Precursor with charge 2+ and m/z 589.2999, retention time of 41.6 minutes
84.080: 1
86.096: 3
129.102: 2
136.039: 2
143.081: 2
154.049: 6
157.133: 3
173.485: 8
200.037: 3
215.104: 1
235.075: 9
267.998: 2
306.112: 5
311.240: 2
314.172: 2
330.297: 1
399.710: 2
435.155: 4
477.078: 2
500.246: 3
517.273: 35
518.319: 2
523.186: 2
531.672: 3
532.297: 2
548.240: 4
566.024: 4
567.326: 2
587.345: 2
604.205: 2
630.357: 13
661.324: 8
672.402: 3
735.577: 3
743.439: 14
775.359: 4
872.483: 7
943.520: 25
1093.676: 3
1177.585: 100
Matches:
1) SM[+15.9949]AELLPSSRA (0.99)
Chemical formula: C48H84N14O18S
Precursor mass error: +3.7 ppm
Explained intensity: 77%
Backbone bonds with an ion: 5 of 10
Neutral mass: 1176.585 Da
Order not fixed by the main ion series: S1-M2, P7-A11
Peak identities:
* 86.096 = L/I immonium
* 235.075 = b2
* 306.112 = b3
* 314.172 = int AEL
* 435.155 = b4
* 500.246 = y5-NH3
* 517.273 = y5
* 548.240 = b5
* 630.357 = y6
* 661.324 = b6
* 743.439 = y7
* 872.483 = y8
* 943.520 = y9
* 1177.585 = p

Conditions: This sample is of Homo sapiens origin. Recorded for this sample: run type: fraction series; strain: SK-N-MC expressing HLA-A*02:01; material: cells; health: Ewing sarcoma; treatment: untreated; extract: HLA class I peptides (bb7.2 immunoprecipitation); fraction: 10. These are peptides measured without any protease digest. The mass spectrometer was Orbitrap Fusion.